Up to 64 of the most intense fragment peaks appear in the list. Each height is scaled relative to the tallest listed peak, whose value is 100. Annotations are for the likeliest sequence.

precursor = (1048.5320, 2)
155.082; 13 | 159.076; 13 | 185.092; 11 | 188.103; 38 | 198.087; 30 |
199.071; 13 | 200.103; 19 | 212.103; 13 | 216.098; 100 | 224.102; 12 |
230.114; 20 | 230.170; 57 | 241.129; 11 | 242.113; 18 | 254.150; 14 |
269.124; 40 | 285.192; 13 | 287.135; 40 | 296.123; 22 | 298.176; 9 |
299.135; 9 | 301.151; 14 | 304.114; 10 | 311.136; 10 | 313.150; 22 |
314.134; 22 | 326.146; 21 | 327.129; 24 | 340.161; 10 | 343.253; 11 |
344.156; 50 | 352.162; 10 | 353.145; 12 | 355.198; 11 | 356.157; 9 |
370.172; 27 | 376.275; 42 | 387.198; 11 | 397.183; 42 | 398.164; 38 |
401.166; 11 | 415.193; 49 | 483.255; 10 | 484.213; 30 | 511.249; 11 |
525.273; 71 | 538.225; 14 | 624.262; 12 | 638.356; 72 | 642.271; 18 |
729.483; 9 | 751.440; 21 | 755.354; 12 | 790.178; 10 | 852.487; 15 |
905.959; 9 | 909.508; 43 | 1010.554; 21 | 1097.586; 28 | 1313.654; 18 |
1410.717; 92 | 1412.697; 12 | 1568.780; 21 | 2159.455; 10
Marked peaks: int. SA 159.08 | int. PS 185.09 | a2 188.10 | b2-18 198.09 | b2-17 199.07 | int. AGA 200.10 | int. TAG-18 212.10 | b2 216.10 | int. TAG 230.11 | cleaved tag 230.17 | b3-18 269.12 | b3 287.14 | int. PSE-18 296.12 | int. TAGA 301.15 | int. SES 304.11 | int. PSE 314.13 | b4-18 326.15 | b4-17 327.13 | b4 344.16 | y1 376.28 | a5 387.20 | b5-18 397.18 | b5-17 398.16 | int. PSES 401.17 | b5 415.19 | b6-17 511.25 | y2 525.27 | y3 638.36 | y4 751.44 | y5 852.49 | y6 909.51 | y7 1010.55 | y8 1097.59 | y10 1313.65 | y11 1410.72 | y13 1568.78
Proposed sequence: NTAGAISAPSESTGTIIC[Methylthio]K[TMT6plex] (firm, 99%)
Theoretical neutral mass: 2095.0492 Da
Precursor mass error: +0.1 ppm
Backbone bonds with an ion: 15 of 18
Measured neutral mass: 2095.049 Da
Residues whose order the peaks leave open: N1-T2, S7-A8, S10-E11

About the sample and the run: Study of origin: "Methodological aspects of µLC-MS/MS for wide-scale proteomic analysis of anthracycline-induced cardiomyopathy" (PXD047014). Species sampled: Oryctolagus cuniculus. Conditions of this sample: strain: New Zealand White; material: left ventricular myocardium; tmt channels: daunorubicin-treated and saline control, 3 animals each. The enzyme used for digestion was trypsin. Fragmentation: HCD; instrument: Q Exactive.